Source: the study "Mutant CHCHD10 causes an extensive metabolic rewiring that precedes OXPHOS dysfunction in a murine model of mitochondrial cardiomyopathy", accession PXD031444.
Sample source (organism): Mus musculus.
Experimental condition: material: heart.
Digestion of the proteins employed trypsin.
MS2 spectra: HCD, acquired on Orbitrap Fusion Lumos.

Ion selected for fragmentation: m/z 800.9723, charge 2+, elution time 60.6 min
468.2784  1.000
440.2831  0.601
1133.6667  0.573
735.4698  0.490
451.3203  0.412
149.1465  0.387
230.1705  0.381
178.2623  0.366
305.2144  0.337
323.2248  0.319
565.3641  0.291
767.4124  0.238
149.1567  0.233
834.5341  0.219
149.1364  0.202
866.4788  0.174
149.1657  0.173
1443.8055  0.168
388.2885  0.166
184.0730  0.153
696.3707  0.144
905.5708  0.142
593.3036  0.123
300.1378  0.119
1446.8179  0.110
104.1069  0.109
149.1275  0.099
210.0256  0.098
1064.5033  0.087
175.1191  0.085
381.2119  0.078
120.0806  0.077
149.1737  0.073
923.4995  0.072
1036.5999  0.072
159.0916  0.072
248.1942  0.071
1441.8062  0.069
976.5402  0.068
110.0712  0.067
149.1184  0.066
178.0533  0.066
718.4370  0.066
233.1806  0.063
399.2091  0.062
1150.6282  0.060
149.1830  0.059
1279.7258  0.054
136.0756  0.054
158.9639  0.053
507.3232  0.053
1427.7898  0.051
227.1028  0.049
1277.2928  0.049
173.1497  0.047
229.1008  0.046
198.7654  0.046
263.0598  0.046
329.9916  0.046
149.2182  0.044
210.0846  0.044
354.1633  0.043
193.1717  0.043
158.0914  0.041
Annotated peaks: b1 at 468.2784; a1 at 440.2831; y8 at 1133.6667; y4 at 735.4698; y1 at 451.3203; tag ion at 305.2144; y2 at 565.3641; b4 at 767.4124; y5 at 834.5341; b5 at 866.4788; b3 at 696.3707; y6 at 905.5708; PMA internal at 300.1378; b6 at 923.4995; y4-NH3 at 718.4370; PMAV internal at 399.2091; b8 at 1150.6282; imm. Y at 136.0756; PM internal at 229.1008
Best candidate: (tmtpro)-YPMAVGLNK(tmtpro)
Chance of being right: 99%
Next best: none close
PTMs: a TMTpro tag on the N-terminus and a TMTpro tag on K9
Molecular formula: C61[13C]14H123N13[15N]4O18S
Monoisotopic mass: 1599.9304 Da
Precursor error: -0.2 ppm
Bonds covered: 7 of 8
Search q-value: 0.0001
Protein match: Large ribosomal subunit protein eL36 (Rpl36, P47964)
Protein positions: 5-13
Taxon: Mus musculus
Order not shown by the fragments: P2-M3